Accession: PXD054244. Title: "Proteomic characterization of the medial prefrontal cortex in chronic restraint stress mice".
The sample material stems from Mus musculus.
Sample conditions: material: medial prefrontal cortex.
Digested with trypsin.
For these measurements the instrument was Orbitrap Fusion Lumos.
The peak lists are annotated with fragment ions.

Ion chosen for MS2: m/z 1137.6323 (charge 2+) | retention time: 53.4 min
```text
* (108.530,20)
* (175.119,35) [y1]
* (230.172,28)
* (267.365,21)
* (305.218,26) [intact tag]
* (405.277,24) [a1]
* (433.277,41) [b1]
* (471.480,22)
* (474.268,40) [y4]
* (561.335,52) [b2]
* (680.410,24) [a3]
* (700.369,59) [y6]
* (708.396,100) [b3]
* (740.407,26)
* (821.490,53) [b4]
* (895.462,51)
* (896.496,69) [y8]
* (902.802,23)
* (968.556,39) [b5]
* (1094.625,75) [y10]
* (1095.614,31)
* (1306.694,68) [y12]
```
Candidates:
* [TMTpro]-QQFIFPDVVPVPETPTR	firm
Error: +5.3 ppm
Intensity explained: 76%
Bond coverage: 10 of 16
Source protein: Kinase suppressor of Ras 2 (Ksr2, Q3UVC0)
Location: 572-588
Organism: Mus musculus
Measured neutral mass: 2273.250 Da
Residues the ladder does not order: P6-D7, P10-V11, P12-E13, T14-T16